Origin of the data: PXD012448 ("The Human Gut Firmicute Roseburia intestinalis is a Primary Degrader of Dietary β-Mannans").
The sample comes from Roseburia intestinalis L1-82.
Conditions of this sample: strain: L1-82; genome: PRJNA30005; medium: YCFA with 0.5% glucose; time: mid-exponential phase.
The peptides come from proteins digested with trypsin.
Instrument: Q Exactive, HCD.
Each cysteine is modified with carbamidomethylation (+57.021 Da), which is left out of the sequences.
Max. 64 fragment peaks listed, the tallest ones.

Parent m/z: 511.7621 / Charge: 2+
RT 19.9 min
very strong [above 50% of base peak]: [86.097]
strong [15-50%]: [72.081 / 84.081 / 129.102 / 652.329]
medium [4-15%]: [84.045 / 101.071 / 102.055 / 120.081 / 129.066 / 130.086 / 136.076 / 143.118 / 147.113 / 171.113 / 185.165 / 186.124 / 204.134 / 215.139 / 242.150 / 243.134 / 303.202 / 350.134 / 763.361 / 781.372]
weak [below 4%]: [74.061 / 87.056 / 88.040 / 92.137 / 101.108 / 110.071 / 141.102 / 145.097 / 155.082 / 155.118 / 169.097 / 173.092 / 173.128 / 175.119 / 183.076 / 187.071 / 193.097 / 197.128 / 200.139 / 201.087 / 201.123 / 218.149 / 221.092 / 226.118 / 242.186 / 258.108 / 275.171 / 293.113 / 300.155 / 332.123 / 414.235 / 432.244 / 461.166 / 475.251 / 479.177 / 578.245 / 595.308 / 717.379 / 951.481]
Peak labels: 86.097 Imm-L/I; 129.102 y1-H2O; 84.081 Imm-K-NH3; 72.081 Imm-V; 652.329 y6; 204.134 y2; 781.372 y7; 143.118 int(GL-CO); 303.202 y3; 147.113 y1; 136.076 Imm-Y; 102.055 Imm-E; 242.150 b3; 215.139 int(LE-CO); 130.086 y1-NH3; 171.113 int(GL); 84.045 Imm-E-H2O; 350.134 int(EGY); 186.124 y2-H2O; 129.066 b2; 763.361 y7-H2O; 243.134 int(LE); 101.071 a2; 221.092 int(GY); 432.244 y4; 479.177 int(EGYE); 193.097 int(GY-CO); 595.308 y5; 951.481 y9; 332.123 int(EGY-H2O); 293.113 int(YE); 414.235 y4-H2O; 300.155 int(GLE); 101.108 Imm-K; 187.071 int(EG)
Proposed peptide: AGLEGYEVGK
Chance of being right: 0.99
Calculated monoisotopic mass: 1021.5080 Da
Error: +1.6 ppm
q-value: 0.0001
Species: Roseburia intestinalis
Stretches of unproven order: none